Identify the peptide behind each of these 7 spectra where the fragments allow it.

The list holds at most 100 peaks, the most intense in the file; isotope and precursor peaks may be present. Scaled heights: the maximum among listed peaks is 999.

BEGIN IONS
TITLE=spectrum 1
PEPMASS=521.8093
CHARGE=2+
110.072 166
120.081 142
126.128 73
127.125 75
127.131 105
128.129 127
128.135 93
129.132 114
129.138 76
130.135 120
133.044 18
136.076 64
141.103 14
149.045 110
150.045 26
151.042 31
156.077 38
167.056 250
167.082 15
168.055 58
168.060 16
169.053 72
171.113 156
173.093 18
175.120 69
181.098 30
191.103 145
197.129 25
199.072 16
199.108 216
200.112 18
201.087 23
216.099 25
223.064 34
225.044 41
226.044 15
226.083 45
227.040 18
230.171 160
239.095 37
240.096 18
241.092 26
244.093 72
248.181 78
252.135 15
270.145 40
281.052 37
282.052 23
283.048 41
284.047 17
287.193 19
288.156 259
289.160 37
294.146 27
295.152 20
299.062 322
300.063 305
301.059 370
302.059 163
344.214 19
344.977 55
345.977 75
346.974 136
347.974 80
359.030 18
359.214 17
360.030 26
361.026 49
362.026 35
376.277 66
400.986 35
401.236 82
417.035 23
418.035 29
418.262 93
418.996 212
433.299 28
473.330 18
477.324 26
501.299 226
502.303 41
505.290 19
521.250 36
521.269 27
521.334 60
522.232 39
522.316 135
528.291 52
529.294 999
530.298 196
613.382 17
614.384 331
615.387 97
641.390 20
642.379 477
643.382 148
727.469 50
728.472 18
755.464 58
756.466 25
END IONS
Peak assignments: none made
Proposed peptide: not identified
Neutral mass: 1041.604 Da

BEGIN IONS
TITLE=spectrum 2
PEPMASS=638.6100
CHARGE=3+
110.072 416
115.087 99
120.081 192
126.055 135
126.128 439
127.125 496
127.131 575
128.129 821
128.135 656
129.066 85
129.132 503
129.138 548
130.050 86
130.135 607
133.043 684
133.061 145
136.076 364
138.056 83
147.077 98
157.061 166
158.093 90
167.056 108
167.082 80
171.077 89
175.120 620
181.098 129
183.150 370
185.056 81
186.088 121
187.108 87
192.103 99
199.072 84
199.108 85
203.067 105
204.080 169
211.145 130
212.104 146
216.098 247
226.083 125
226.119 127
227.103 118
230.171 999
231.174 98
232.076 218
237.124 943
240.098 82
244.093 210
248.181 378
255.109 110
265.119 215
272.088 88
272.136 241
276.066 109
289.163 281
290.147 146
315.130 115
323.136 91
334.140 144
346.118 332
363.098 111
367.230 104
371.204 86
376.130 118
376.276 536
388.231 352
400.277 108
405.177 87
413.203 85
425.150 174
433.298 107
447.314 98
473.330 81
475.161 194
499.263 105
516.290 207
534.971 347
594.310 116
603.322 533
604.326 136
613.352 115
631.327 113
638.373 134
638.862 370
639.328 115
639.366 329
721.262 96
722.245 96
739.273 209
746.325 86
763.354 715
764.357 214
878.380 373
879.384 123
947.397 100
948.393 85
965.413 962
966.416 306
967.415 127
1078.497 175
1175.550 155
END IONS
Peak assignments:
m/z 175.120: y1
m/z 289.163: y2
m/z 388.231: y3
m/z 516.290: y4
m/z 603.322: y5
m/z 763.354: y6
m/z 878.380: y7
m/z 965.413: y8
m/z 1078.497: y9
m/z 1175.550: y10
m/z 265.119: b2
m/z 425.150: b3
m/z 739.273: b6
m/z 158.093: y1-NH3
m/z 272.136: y2-NH3
m/z 371.204: y3-NH3
m/z 499.263: y4-NH3
m/z 746.325: y6-NH3
m/z 947.397: y8-H2O
m/z 721.262: b6-H2O
m/z 722.245: b6-NH3
m/z 237.124: a2
m/z 315.130: internal ANE
m/z 346.118: internal C(cam)AN
m/z 363.098: internal SN(deam)C(cam)
m/z 376.130: internal C(cam)SQ
m/z 413.203: internal PLSN(deam)
m/z 475.161: internal C(cam)ANE
m/z 133.043: Imm-C(cam)
m/z 136.076: Imm-Y
m/z 604.326: y5 iso1
m/z 764.357: y6 iso1
m/z 879.384: y7 iso1
m/z 948.393: y8-H2O iso1
m/z 966.416: y8 iso1
m/z 967.415: y8 iso2
Proposed peptide: TYC(cam)ANEPLSN(deam)C(cam)SQVNR
Reliability: secure
Modifications: carbamidomethylation on C3, deamidation on N10 and carbamidomethylation on C11
Calculated monoisotopic mass: 1912.8044 Da
Intensity explained: 41%
Neutral mass: 1912.808 Da

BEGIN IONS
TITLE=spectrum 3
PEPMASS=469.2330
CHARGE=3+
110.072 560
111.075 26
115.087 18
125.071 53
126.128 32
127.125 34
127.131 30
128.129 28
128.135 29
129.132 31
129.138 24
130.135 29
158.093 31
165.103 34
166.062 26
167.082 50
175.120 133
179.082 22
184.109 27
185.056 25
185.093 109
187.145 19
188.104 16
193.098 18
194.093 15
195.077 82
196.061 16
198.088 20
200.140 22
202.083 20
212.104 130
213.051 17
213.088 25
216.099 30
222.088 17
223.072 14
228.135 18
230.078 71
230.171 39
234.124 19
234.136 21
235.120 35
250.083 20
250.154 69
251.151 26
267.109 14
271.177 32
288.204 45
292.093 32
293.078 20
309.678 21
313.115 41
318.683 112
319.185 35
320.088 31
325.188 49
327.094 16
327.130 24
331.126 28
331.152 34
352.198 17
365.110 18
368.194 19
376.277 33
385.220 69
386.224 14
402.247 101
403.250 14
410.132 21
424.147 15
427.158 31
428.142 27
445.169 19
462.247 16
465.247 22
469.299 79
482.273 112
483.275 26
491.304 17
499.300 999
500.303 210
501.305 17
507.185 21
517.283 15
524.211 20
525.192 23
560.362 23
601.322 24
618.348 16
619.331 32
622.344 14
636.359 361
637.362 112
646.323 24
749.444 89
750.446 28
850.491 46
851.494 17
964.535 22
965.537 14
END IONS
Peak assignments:
m/z 175.120: y1
m/z 288.204: y2
m/z 402.247: y3
m/z 499.300: y4
m/z 250.154: y4 2+
m/z 636.359: y5
m/z 318.683: y5 2+
m/z 749.444: y6
m/z 850.491: y7
m/z 646.323: y11 2+
m/z 212.104: b2
m/z 327.130: b3
m/z 158.093: y1-NH3
m/z 271.177: y2-NH3
m/z 385.220: y3-NH3
m/z 482.273: y4-NH3
m/z 619.331: y5-NH3
m/z 194.093: b2-H2O
m/z 195.077: b2-NH3
m/z 424.147: b4-NH3
m/z 184.109: a2
m/z 185.093: internal PN(deam)-CO
m/z 200.140: internal NL-CO
m/z 202.083: internal N(deam)N-CO
m/z 213.088: internal PN(deam)
m/z 228.135: internal NL
m/z 230.078: internal N(deam)N
m/z 235.120: internal HP
m/z 251.151: internal IH
m/z 313.115: internal NN(deam)T-H2O
m/z 325.188: internal PNL
m/z 331.126: internal NN(deam)T
m/z 352.198: internal TIH
m/z 462.247: internal IHPN
m/z 110.072: Imm-H
m/z 111.075: Imm-H iso1
m/z 319.185: y5 2+ iso1
m/z 386.224: y3-NH3 iso1
m/z 403.250: y3 iso1
m/z 483.275: y4-NH3 iso1
m/z 500.303: y4 iso1
m/z 501.305: y4 iso2
m/z 637.362: y5 iso1
m/z 750.446: y6 iso1
m/z 851.494: y7 iso1
Proposed peptide: NPN(deam)NN(deam)TIHPNLR
Reliability: uncertain
Alternative assignments: NPN(deam)N(deam)NTIHPNLR, outside chance; NPNN(deam)N(deam)TIHPNLR, outside chance
Same sequence; the site is what is uncertain.
Neutral mass: 1404.677 Da

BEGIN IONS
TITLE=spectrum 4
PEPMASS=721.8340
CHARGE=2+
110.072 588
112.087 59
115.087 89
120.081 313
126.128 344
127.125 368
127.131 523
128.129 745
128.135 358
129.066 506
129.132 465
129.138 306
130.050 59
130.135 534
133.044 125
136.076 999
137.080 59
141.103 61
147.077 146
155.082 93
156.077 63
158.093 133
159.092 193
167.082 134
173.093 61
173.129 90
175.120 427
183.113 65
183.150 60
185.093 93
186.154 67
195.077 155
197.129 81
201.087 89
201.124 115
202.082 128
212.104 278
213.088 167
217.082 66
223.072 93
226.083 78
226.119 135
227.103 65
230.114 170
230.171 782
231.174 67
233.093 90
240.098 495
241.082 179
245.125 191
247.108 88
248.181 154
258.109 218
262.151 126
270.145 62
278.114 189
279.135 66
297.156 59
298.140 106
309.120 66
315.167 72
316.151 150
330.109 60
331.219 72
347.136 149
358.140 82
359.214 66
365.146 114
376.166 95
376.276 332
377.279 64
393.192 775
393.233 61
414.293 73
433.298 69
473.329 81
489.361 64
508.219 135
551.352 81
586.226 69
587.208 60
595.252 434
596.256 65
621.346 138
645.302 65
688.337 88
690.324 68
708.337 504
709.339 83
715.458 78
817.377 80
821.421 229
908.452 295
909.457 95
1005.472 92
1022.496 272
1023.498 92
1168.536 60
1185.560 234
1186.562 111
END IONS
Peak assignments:
m/z 175.120: y1
m/z 262.151: y2
m/z 393.192: y3
m/z 508.219: y4
m/z 595.252: y5
m/z 708.337: y6
m/z 821.421: y7
m/z 908.452: y8
m/z 1022.496: y9
m/z 1185.560: y10
m/z 258.109: b2
m/z 158.093: y1-NH3
m/z 245.125: y2-NH3
m/z 376.166: y3-NH3
m/z 690.324: y6-H2O
m/z 1005.472: y9-NH3
m/z 1168.536: y10-NH3
m/z 240.098: b2-H2O
m/z 241.082: b2-NH3
m/z 230.114: a2
m/z 297.156: internal NSL-H2O
m/z 298.140: internal LSN(deam)-H2O
m/z 315.167: internal NSL
m/z 316.151: internal LSN(deam)
m/z 347.136: internal YNS-H2O
m/z 365.146: internal YNS
m/z 112.087: Imm-R-NH3
m/z 136.076: Imm-Y
m/z 137.080: Imm-Y iso1
m/z 596.256: y5 iso1
m/z 709.339: y6 iso1
m/z 909.457: y8 iso1
m/z 1023.498: y9 iso1
m/z 1186.562: y10 iso1
Proposed peptide: Q(deam)QYNSLLSN(deam)MSR
Reliability: favoured
Alternative assignments: QQ(deam)YNSLLSN(deam)MSR, outside chance
Same sequence; the site is what is uncertain.
Neutral mass: 1441.653 Da

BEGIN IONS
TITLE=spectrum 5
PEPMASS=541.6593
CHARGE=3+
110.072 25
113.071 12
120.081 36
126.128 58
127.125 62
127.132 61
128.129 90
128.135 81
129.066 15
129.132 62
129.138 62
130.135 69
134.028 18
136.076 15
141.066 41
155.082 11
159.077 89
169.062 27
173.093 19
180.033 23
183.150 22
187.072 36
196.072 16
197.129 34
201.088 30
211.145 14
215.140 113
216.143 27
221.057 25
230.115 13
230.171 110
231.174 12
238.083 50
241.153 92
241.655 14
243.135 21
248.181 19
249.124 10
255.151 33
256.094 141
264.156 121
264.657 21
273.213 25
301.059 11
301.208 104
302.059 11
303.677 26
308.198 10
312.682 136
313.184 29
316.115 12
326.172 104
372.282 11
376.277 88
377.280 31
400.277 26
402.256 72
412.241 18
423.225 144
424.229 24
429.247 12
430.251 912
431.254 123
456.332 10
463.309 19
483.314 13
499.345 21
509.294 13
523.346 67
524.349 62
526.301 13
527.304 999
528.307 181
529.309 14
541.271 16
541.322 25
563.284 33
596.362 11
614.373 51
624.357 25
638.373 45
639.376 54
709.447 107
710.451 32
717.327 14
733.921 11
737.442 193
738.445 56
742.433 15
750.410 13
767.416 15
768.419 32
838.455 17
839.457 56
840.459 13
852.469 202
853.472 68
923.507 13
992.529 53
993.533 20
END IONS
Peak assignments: none made
Proposed peptide: no confident match
Neutral mass: 1621.956 Da

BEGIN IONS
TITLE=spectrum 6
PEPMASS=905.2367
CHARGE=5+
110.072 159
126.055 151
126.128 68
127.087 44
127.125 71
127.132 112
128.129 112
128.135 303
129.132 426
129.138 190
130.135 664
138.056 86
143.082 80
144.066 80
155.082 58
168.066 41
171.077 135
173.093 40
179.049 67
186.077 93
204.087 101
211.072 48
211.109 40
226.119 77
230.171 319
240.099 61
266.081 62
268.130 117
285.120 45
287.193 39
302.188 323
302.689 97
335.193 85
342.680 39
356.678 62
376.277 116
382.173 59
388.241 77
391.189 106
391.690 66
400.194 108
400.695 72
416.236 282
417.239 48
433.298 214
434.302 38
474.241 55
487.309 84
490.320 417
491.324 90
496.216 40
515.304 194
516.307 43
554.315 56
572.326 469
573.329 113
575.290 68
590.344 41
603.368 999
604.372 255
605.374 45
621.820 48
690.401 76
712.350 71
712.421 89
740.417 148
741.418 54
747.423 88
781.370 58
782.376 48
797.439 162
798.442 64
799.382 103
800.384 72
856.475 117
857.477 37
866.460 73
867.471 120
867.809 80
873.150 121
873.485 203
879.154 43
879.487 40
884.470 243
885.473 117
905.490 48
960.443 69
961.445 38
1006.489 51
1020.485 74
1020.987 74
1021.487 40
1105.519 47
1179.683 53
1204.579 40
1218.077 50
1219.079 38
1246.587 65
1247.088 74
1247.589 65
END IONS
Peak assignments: none made
Proposed peptide: none found
Neutral mass: 4521.147 Da

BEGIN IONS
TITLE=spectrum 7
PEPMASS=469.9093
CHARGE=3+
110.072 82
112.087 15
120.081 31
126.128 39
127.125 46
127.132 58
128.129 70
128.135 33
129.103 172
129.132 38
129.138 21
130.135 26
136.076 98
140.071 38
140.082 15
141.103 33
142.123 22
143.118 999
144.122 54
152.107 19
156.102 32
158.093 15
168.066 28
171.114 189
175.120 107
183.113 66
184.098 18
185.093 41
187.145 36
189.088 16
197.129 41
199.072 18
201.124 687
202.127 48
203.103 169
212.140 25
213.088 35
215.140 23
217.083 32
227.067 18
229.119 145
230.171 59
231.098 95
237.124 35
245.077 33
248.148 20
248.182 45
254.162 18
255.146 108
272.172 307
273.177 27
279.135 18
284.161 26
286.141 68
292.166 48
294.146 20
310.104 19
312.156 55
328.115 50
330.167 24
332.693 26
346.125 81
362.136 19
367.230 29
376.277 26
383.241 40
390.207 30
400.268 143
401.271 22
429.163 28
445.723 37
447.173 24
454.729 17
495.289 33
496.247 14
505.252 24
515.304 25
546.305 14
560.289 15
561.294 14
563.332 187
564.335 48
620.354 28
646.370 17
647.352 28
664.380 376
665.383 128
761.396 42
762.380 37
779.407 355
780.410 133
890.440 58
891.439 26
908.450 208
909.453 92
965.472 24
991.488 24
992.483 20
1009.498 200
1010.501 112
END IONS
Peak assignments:
m/z 175.120: y1
m/z 272.172: y2
m/z 400.268: y3
m/z 563.332: y4
m/z 664.380: y5
m/z 332.693: y5 2+
m/z 779.407: y6
m/z 390.207: y6 2+
m/z 908.450: y7
m/z 454.729: y7 2+
m/z 1009.498: y8
m/z 505.252: y8 2+
m/z 171.114: b2
m/z 286.141: b3
m/z 158.093: y1-NH3
m/z 254.162: y2-H2O
m/z 255.146: y2-NH3
m/z 383.241: y3-NH3
m/z 546.305: y4-NH3
m/z 646.370: y5-H2O
m/z 647.352: y5-NH3
m/z 761.396: y6-H2O
m/z 762.380: y6-NH3
m/z 890.440: y7-H2O
m/z 445.723: y7-H2O 2+
m/z 991.488: y8-H2O
m/z 496.247: y8-H2O 2+
m/z 143.118: a2
m/z 187.145: internal LT-CO
m/z 189.088: internal DT-CO
m/z 197.129: internal LT-H2O
m/z 199.072: internal DT-H2O
m/z 201.124: internal LN(deam)-CO
m/z 203.103: internal TE-CO
m/z 213.088: internal TE-H2O
m/z 215.140: internal LT
m/z 217.083: internal DT
m/z 227.067: internal ED-H2O
m/z 229.119: internal LN(deam)
m/z 231.098: internal TE
m/z 245.077: internal ED
m/z 292.166: internal YK
m/z 312.156: internal N(deam)LT-H2O
m/z 328.115: internal TED-H2O
m/z 330.167: internal N(deam)LT
m/z 346.125: internal TED
m/z 447.173: internal TEDT
m/z 112.087: Imm-R-NH3
m/z 136.076: Imm-Y
m/z 144.122: a2 iso1
m/z 202.127: internal LN(deam)-CO iso1
m/z 273.177: y2 iso1
m/z 401.271: y3 iso1
m/z 564.335: y4 iso1
m/z 665.383: y5 iso1
m/z 780.410: y6 iso1
m/z 891.439: y7-H2O iso1
m/z 909.453: y7 iso1
m/z 992.483: y8-H2O iso1
m/z 1010.501: y8 iso1
Proposed peptide: GLN(deam)LTEDTYKPR
Reliability: secure
Modifications: deamidation on N3
Calculated monoisotopic mass: 1406.7042 Da
Intensity explained: 81%
Neutral mass: 1406.706 Da

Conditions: The sample was obtained from Mus musculus. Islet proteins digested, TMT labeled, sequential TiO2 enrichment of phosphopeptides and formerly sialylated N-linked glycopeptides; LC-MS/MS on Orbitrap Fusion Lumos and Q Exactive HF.